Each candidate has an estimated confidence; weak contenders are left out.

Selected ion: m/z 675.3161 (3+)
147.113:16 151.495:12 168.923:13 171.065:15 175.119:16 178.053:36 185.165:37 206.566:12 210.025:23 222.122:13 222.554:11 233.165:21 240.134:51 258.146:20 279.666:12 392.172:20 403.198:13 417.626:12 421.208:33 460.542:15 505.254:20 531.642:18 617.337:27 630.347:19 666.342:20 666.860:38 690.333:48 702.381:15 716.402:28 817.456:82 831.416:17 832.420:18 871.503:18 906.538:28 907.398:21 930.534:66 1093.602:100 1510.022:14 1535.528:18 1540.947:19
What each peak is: y1 (175.12) | y3 (392.17) | y4 (505.25) | y6 (690.33) | b8 (702.38) | b9 (831.42)
Best hit: SSKSAGALEEGTSEGQLC(cam)GR
Est. probability: 90%
Competing matches: n/a
Mods: carbamidomethylation on C18
Formula: C79H134N26O34S
Error: -0.6 ppm
Share of listed intensity explained: 13%
Backbone bonds with an ion: 6 of 19
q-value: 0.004
Protein's organism: Homo sapiens
Neutral mass: 2022.926 Da

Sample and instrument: The study covers Homo sapiens and Mus musculus. For digestion, trypsin was used. Source instrument: Q Exactive.